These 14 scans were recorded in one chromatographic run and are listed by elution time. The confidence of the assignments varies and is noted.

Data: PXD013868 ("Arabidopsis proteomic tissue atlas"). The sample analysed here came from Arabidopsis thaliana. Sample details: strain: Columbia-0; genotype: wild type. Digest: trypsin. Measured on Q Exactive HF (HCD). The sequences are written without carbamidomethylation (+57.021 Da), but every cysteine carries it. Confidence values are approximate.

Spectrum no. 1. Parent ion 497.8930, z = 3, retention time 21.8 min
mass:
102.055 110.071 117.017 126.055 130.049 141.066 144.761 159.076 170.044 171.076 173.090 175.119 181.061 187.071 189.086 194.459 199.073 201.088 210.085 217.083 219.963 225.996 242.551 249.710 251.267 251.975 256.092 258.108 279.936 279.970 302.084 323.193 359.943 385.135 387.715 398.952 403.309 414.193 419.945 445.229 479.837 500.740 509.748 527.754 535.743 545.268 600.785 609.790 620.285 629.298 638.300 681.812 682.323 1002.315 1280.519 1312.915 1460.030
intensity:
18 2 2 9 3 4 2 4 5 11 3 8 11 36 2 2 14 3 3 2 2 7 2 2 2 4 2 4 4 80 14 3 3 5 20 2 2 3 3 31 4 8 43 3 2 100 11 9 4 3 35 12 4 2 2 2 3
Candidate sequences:
- ESGEAEDENVTRR, high, 99%
Modified residues: none | Formula: C57H94N20O27 | Mass error: -1.7 ppm | Precursor neutral mass: 1490.657 Da | Order not fixed by the main ion series: N9-R12
Marked peaks: a1 102.055 | GE-CO internal 159.076 | EA-CO internal 173.090 | y1 175.119 | GE internal 187.071 | a2 189.086 | b2-H2O 199.073 | EA internal 201.088 | b2 217.083 | b3-H2O 256.092 | GEA internal 258.108 | y5^2 323.193 | b4-H2O 385.135 | y6^2 387.715 | y7^2 445.229 | y8-H2O^2 500.740 | y8^2 509.748 | y9^2 545.268 | y10-H2O^2 600.785 | y10^2 609.790 | y11-H2O^2 629.298 | y11^2 638.300 | y12^2 681.812

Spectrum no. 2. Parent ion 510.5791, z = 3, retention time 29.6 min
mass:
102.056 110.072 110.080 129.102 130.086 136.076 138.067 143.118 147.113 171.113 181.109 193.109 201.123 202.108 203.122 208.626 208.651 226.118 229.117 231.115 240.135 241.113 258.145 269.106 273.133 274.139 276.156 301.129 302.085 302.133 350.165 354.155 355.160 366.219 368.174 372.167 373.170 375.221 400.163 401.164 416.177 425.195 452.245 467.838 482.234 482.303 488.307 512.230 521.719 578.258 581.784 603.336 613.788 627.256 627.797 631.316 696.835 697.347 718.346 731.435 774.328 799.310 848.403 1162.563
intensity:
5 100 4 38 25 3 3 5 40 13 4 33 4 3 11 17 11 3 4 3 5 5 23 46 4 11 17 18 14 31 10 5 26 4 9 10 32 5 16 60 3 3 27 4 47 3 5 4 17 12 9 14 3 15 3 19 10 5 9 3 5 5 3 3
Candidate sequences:
- HMVGSDGDKDIVEK, high, 99%
Modified residues: none | Formula: C63H104N18O24S | Mass error: -2.4 ppm | Precursor neutral mass: 1528.715 Da | Order not fixed by the main ion series: G7-D8
Marked peaks: immonium E 102.056 | immonium H 110.072 | y1-H2O 129.102 | y1-NH3 130.086 | y1 147.113 | DI-CO internal 201.123 | MV-CO internal 203.122 | DI internal 229.117 | MV internal 231.115 | a2 241.113 | y2-H2O 258.145 | b2 269.106 | y2 276.156 | b3-H2O 350.165 | y6^2 366.219 | b3 368.174 | y3 375.221 | b8^2 400.163 | DGDK internal 416.177 | b4 425.195 | y8^2 452.245 | y4 488.307 | b5 512.230 | b10^2 521.719 | b11^2 578.258 | y11^2 581.784 | y5 603.336 | b6 627.256 | b12^2 627.797 | y12^2 631.316 | y13^2 696.835 | y6 731.435 | b8 799.310 | y11 1162.563

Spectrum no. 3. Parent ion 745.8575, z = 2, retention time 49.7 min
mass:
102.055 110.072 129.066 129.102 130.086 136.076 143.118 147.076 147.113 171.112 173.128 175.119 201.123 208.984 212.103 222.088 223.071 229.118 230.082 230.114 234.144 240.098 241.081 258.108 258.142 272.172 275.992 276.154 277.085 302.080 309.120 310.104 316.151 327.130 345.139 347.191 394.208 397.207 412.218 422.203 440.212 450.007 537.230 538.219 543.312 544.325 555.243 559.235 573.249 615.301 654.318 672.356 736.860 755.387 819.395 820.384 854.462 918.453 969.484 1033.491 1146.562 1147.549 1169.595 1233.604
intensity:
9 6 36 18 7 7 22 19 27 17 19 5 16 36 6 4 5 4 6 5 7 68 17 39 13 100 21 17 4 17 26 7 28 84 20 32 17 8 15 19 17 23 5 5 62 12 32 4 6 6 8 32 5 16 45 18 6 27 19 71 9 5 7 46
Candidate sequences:
- EQSLDVM[+15.9949]EPVAEK, high, 99%
Modified residues: oxidation on M7 | Formula: C62H103N15O25S | Mass error: +2.3 ppm | Precursor neutral mass: 1489.700 Da | Order not fixed by the main ion series: E1-Q2, P9-V10
Marked peaks: a1 102.055 | y1-H2O 129.102 | y1-NH3 130.086 | VA-CO internal 143.118 | y1 147.113 | VA internal 171.112 | SL-CO internal 173.128 | SL internal 201.123 | LD internal 229.118 | a2 230.114 | b2-H2O 240.098 | b2-NH3 241.081 | b2 258.108 | y2-H2O 258.142 | y2 276.154 | M[+15.9949]E internal 277.085 | SLD internal 316.151 | b3-H2O 327.130 | b3 345.139 | y3 347.191 | EPVA internal 397.207 | b4-H2O 440.212 | y5 543.312 | b5-H2O 555.243 | b5 573.249 | y6 672.356 | y7-CH4SO 755.387 | y7 819.395 | y8-CH4SO 854.462 | y8 918.453 | y9-CH4SO 969.484 | y9 1033.491 | y10 1146.562 | y11-CH4SO 1169.595 | y11 1233.604

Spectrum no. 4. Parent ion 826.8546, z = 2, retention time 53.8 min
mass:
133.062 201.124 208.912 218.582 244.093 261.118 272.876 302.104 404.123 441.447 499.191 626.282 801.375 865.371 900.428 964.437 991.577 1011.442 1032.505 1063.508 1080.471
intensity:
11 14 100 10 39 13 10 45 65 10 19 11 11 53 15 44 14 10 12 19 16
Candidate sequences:
- DQCWVVAENQEM[+15.9949]K, fairly high, 90%
Modified residues: oxidation on M12 | Formula: C68H105N19O25S2 | Mass error: -1.4 ppm | Precursor neutral mass: 1651.695 Da | Order not fixed by the main ion series: D1-Q2, A7-K13
Marked peaks: b2 244.093 | b3 404.123 | y7-CH4SO 801.375 | y7 865.371 | y8 964.437 | y9 1063.508

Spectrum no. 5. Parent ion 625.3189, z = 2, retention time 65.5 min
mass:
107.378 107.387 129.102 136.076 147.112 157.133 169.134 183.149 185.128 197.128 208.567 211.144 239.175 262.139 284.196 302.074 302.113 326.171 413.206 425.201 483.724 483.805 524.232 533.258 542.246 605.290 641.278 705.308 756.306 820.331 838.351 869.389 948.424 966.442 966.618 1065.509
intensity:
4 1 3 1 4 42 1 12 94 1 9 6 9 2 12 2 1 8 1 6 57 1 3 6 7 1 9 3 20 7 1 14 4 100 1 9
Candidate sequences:
- ALVPLDSEYDK, high, 99%
Modified residues: none | Formula: C56H88N12O20 | Mass error: -0.4 ppm | Precursor neutral mass: 1248.623 Da | Order not fixed by the main ion series: A1-L2, S7-E8
Marked peaks: y1-H2O 129.102 | immonium Y 136.076 | y1 147.112 | a2 157.133 | VP-CO internal 169.134 | PL-CO internal 183.149 | b2 185.128 | VP internal 197.128 | PL internal 211.144 | y2 262.139 | b3 284.196 | PLD internal 326.171 | PLDS internal 413.206 | y3 425.201 | y8^2 483.724 | y9^2 533.258 | PLDSE internal 542.246 | y5 641.278 | PLDSEY internal 705.308 | y6 756.306 | y7 869.389 | y8-H2O 948.424 | y8 966.442 | y9 1065.509

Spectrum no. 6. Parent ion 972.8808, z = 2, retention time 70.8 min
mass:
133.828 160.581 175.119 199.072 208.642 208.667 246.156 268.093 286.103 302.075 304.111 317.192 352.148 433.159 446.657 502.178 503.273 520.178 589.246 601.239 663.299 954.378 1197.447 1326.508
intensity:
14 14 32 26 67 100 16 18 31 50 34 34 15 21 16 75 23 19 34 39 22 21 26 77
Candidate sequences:
- [+42.0106]-SSSESVENECMCWAAR, high, 99%
Modified residues: acetylation on the N-terminus | Formula: C76H117N23O31S3 | Mass error: +1.2 ppm | Precursor neutral mass: 1943.747 Da | Order not fixed by the main ion series: S1-S3, S5-V6, N8-E9, C10-M11
Marked peaks: y1 175.119 | b2-H2O 199.072 | y2 246.156 | b3-H2O 286.103 | b3 304.111 | y3 317.192 | b4 433.159 | b5-H2O 502.178 | y4 503.273 | b6-H2O 601.239 | y5 663.299 | y7 954.378 | y9 1197.447 | y10 1326.508

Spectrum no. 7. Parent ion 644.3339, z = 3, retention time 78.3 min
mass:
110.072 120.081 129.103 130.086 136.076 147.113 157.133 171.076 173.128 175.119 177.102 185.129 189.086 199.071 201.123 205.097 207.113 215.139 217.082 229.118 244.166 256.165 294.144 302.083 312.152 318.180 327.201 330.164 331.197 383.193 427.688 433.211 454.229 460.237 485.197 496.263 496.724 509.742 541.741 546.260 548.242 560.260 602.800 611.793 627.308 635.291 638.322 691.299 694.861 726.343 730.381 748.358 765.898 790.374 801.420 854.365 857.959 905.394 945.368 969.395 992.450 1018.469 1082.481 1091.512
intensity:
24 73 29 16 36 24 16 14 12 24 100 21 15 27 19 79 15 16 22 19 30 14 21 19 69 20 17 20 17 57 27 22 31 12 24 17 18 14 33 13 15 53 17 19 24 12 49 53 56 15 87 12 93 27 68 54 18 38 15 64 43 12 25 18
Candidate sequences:
- ESLAAALALVHEHEESPK, high, 99%
Modified residues: none | Formula: C84H135N23O29 | Mass error: +0.1 ppm | Precursor neutral mass: 1929.980 Da | Order not fixed by the main ion series: E1-S2, H11-E12, H13-E14
Marked peaks: immonium H 110.072 | y1-H2O 129.103 | y1-NH3 130.086 | y1 147.113 | LA-CO internal 157.133 | SL-CO internal 173.128 | LA internal 185.129 | a2 189.086 | b2-H2O 199.071 | SL internal 201.123 | b2 217.082 | y2 244.166 | LAA internal 256.165 | b3-H2O 312.152 | LAAA internal 327.201 | b3 330.164 | y3 331.197 | b4-H2O 383.193 | b5-H2O 454.229 | y4 460.237 | y8^2 496.724 | y9^2 546.260 | y10^2 602.800 | y11^2 638.322 | y12^2 694.861 | y6 726.343 | y13^2 730.381 | y14^2 765.898 | y15^2 801.420 | y16^2 857.959 | y8 992.450 | y9 1091.512

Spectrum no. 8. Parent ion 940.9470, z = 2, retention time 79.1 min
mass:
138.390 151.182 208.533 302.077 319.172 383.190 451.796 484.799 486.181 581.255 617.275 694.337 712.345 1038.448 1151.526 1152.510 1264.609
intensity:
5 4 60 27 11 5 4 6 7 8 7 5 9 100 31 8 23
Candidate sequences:
- EASESILLPSESGFDGSR, low, 60%
Precursor neutral mass: 1879.879 Da
Marked peaks: y3 319.172 | b5-H2O 486.181 | b6 617.275 | b7-H2O 712.345 | y10 1038.448 | y11 1151.526 | y12 1264.609

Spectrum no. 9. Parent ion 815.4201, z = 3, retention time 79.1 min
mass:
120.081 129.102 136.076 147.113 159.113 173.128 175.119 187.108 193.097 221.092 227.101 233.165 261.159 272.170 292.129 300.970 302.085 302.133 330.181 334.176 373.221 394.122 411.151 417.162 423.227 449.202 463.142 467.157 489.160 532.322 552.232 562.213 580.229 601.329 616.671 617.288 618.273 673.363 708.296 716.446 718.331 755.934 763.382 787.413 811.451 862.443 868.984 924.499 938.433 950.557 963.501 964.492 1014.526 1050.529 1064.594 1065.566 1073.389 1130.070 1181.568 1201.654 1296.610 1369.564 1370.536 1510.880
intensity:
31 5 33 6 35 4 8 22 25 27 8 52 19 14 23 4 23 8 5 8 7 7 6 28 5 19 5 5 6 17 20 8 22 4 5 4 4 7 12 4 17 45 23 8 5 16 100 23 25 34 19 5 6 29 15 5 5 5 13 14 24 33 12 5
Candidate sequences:
- SVDDYQPEPVIHNPHALPLFR, high, 99%
Modified residues: none | Formula: C112H166N30O32 | Mass error: +4.1 ppm | Precursor neutral mass: 2443.238 Da | Order not fixed by the main ion series: S1-V2, P7-E8, P9-I11, P14-H15, A16-L17, P18-F20
Marked peaks: immonium F 120.081 | immonium Y 136.076 | a2 159.113 | y1 175.119 | b2 187.108 | PE internal 227.101 | LF-CO internal 233.165 | LF internal 261.159 | YQ internal 292.129 | b3 302.133 | DDY internal 394.122 | b4 417.162 | PEPV internal 423.227 | y4 532.322 | a5 552.232 | b5-H2O 562.213 | b5 580.229 | y10^2 601.329 | PEPVIH internal 673.363 | b6 708.296 | y6 716.446 | y13^2 755.934 | y14-H2O^2 811.451 | y15^2 868.984 | y16-NH3^2 924.499 | y8 950.557 | y17^2 1014.526 | y9 1064.594 | y10 1201.654 | y13 1510.880
Apparently also in the isolation window: GYIDMSTVDAETSLK (2+), giving y1 147.113 | b2 221.092 | b3 334.176 | b4 449.202 | y7 763.382 | y9 963.501 | y10 1050.529 | y11 1181.568

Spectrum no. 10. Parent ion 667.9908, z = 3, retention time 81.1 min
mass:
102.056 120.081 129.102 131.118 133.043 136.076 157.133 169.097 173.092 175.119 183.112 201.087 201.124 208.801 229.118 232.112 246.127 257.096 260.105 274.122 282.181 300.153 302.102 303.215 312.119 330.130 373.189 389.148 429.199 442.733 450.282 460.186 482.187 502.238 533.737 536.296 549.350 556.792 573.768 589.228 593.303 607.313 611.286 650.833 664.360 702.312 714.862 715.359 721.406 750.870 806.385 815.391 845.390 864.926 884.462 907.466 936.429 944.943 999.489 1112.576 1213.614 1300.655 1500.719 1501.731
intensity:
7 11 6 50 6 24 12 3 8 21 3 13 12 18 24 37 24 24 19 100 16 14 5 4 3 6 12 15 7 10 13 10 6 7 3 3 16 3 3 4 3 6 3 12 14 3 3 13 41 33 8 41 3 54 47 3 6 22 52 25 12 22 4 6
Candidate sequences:
- ICVEAESTLDYGDVFKR, high, 99%
Modified residues: only the fixed ones | Formula: C87H136N22O30S | Mass error: -0.4 ppm | Organism: Arabidopsis thaliana | Precursor neutral mass: 2000.951 Da | Order not fixed by the main ion series: G12-D13
Marked peaks: immonium E 102.056 | immonium F 120.081 | immonium C(cam) 133.043 | immonium Y 136.076 | EA-CO internal 173.092 | y1 175.119 | EA internal 201.087 | VE-CO internal 201.124 | VE internal 229.118 | CV-CO internal 232.112 | a2 246.127 | CV internal 260.105 | b2 274.122 | VEA internal 300.153 | y2 303.215 | EAE-H2O internal 312.119 | EAE internal 330.130 | b3 373.189 | CVE internal 389.148 | VEAE internal 429.199 | y7^2 442.733 | y3 450.282 | CVEA internal 460.186 | b4 502.238 | y4 549.350 | y9^2 556.792 | y10^2 607.313 | y11^2 650.833 | b6 702.312 | y12^2 715.359 | y6 721.406 | y13^2 750.870 | y14-H2O^2 806.385 | y14^2 815.391 | y15^2 864.926 | y7 884.462 | y16-NH3^2 936.429 | y16^2 944.943 | y8 999.489 | y9 1112.576 | y10 1213.614 | y11 1300.655 | y13 1500.719 | y13 13C 1501.731

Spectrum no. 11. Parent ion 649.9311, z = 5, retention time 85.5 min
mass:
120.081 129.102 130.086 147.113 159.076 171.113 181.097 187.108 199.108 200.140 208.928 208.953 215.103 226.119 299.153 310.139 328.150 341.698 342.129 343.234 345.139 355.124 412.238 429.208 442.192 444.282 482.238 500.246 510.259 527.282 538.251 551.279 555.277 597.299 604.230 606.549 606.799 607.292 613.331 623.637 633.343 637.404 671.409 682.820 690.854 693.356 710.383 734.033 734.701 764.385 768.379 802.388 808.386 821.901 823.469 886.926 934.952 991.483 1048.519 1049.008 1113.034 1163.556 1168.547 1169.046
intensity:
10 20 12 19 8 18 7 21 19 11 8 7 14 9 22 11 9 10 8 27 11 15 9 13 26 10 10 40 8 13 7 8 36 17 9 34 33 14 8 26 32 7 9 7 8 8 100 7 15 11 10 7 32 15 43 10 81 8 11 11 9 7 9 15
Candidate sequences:
- DANKAPILPTENLPEDFDWRDHGAVTPVK, high, 99%
Modified residues: none | Formula: C145H221N39O46 | Mass error: +1.2 ppm | Precursor neutral mass: 3244.619 Da | Order not fixed by the main ion series: D1-K4, P14-E15, W19-H22, G23-V25, P27-V28
Marked peaks: immonium F 120.081 | y1-H2O 129.102 | y1-NH3 130.086 | y1 147.113 | a2 159.076 | AV internal 171.113 | PT-H2O internal 181.097 | PT internal 199.108 | KA internal 200.140 | b6^2 299.153 | PTE-H2O internal 310.139 | PTE internal 328.150 | PED internal 342.129 | y3 343.234 | TEN internal 345.139 | b8^2 412.238 | b4 429.208 | PTEN internal 442.192 | y4 444.282 | b5-H2O 482.238 | b5 500.246 | PTENL internal 555.277 | b6 597.299 | y16^3 623.637 | y11^2 633.343 | y7 671.409 | y12^2 690.854 | b7-NH3 693.356 | b7 710.383 | y13^2 764.385 | y21^3 808.386 | y14^2 821.901 | b8 823.469 | y16^2 934.952 | y17^2 991.483 | y18^2 1048.519 | y19^2 1113.034 | y20^2 1163.556

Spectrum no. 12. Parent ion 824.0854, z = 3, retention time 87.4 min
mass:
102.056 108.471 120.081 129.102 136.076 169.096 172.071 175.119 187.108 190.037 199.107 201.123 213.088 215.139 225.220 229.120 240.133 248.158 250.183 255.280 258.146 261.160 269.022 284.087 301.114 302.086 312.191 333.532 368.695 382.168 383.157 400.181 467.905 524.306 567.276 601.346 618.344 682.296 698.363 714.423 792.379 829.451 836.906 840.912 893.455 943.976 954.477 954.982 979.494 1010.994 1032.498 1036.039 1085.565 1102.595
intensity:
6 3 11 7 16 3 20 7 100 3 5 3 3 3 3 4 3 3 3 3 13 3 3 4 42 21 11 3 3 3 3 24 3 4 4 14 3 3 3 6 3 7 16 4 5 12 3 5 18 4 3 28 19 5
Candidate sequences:
- NGEVIATIAEGDKEDVDLAVNAAR, fairly high, 90%
Modified residues: none | Formula: C103H172N30O40 | Mass error: -0.1 ppm | Precursor neutral mass: 2469.234 Da | Order not fixed by the main ion series: N1-G2, A9-V16, A19-A23
Marked peaks: immonium E 102.056 | b2 172.071 | y1 175.119 | EV-CO internal 201.123 | TI internal 215.139 | EV internal 229.120 | KE-H2O internal 240.133 | KE internal 258.146 | b3-NH3 284.087 | b3 301.114 | b4-H2O 382.168 | b4-NH3 383.157 | b4 400.181 | b6-NH3 567.276 | y6 601.346 | y7 714.423 | y15-H2O^2 792.379 | y8 829.451 | y16^2 836.906 | y17^2 893.455 | y18^2 943.976 | y19^2 979.494 | y20^2 1036.039 | y21^2 1085.565

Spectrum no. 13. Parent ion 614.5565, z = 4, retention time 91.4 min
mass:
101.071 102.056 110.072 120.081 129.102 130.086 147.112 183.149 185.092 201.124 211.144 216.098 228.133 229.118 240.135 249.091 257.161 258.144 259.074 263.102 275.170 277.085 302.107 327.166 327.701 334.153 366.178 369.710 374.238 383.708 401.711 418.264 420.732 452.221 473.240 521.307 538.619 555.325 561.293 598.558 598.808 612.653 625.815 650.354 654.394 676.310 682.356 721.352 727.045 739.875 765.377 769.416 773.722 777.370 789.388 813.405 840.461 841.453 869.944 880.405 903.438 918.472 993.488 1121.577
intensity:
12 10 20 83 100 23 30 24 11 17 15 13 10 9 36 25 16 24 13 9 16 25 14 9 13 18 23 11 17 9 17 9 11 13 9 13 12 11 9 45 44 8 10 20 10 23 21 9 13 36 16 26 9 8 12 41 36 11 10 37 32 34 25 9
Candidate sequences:
- M[+15.9949]ESQKPIFDLEKLDDEFVQK, high, 99%
Modified residues: oxidation on M1 | Formula: C109H171N25O37S | Mass error: -0.8 ppm | Precursor neutral mass: 2454.197 Da | Order not fixed by the main ion series: M1-E2, S3-K5
Marked peaks: immonium Q 101.071 | immonium E 102.056 | immonium F 120.081 | y1-H2O 129.102 | y1-NH3 130.086 | y1 147.112 | PI-CO internal 183.149 | PI internal 211.144 | SQ internal 216.098 | VQ internal 228.133 | a2 249.091 | y2-H2O 257.161 | y2-NH3 258.144 | b2-H2O 259.074 | FD internal 263.102 | y2 275.170 | b2 277.085 | y3 374.238 | PIFD internal 473.240 | y4 521.307 | y9^2 561.293 | p-CH4SO^4 598.558 | p-CH4SO^4 13C 598.808 | y15^3 612.653 | y10^2 625.815 | y5 650.354 | y11^2 682.356 | y18^3 727.045 | y12^2 739.875 | y6 765.377 | y13^2 813.405 | y14^2 869.944 | y7 880.405 | b15^2 903.438 | y15^2 918.472 | y8 993.488 | y9 1121.577
Apparently also in the isolation window: DLHYFINVADVHLSAK (3+), giving b2 229.118 | b3 366.178 | y4 418.264 | y5 555.325 | y6 654.394 | b5 676.310 | y7 769.416 | b6 789.388 | y8 840.461

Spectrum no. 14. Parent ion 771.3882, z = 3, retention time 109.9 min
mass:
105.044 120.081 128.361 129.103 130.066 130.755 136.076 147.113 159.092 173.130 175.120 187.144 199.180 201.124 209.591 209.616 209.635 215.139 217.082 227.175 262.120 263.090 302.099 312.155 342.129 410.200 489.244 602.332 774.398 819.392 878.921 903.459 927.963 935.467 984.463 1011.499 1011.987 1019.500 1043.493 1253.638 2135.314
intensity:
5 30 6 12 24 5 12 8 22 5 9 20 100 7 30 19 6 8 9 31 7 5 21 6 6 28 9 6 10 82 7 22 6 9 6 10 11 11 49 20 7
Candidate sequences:
- IISELNM[+15.9949]EIHNVETALANER, fairly high, 90%
Modified residues: oxidation on M7 | Formula: C97H162N28O35S | Mass error: -2.2 ppm | Precursor neutral mass: 2311.143 Da | Order not fixed by the main ion series: S3-E4, N6-I9, H10-V12, T14-A15, A17-E19
Marked peaks: y1 175.120 | a2 199.180 | b2 227.175 | y4 489.244 | y5 602.332 | y7 774.398 | y15^2 878.921 | y8 903.459 | y16^2 935.467 | y18-CH4SO^2 1011.499 | y18^2 1043.493 | y11 1253.638